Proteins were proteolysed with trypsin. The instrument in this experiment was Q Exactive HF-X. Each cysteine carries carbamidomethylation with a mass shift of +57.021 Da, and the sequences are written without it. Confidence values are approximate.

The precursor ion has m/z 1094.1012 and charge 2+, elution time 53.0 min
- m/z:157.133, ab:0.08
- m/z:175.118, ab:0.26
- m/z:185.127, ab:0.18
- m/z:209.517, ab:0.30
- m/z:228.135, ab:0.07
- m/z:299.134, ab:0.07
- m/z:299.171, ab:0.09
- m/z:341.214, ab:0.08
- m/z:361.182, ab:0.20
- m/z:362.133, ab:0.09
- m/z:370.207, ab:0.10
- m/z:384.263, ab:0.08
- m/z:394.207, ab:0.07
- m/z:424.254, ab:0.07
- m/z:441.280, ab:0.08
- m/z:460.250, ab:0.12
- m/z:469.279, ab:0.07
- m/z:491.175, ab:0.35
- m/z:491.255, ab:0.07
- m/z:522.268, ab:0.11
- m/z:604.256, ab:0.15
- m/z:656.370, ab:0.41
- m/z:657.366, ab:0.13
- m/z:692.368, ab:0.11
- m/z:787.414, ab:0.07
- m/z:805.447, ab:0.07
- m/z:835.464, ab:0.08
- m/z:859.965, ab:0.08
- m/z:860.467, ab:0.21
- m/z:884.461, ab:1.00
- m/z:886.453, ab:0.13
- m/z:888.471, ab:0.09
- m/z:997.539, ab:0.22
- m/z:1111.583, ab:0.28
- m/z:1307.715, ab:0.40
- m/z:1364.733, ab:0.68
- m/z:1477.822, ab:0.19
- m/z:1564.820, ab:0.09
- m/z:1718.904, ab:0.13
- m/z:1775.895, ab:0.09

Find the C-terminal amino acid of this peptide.
That is arginine (R).

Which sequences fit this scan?
AIVGAGPGSLGPVNLPMPVVADR (confident, 99%)

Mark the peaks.
175.118 y1 +R
361.182 y3 +AD
460.250 y4 +V
656.370 y6 +PV
787.414 y7 +M
884.461 y8 +P
997.539 y9 +L
1111.583 y10 +N
1307.715 y12 +PV
1364.733 y13 +G
1477.822 y14 +L
1718.904 y17 +PGS
859.965 y17++
888.471 y18++ +G
185.127 b2 +AI
341.214 b4 +VG
469.279 b6 +AG
692.368 b9-H2O
805.447 b10-H2O
157.133 a2
441.280 a6
228.135 int NL
299.134 int GPGS
424.254 int PVNL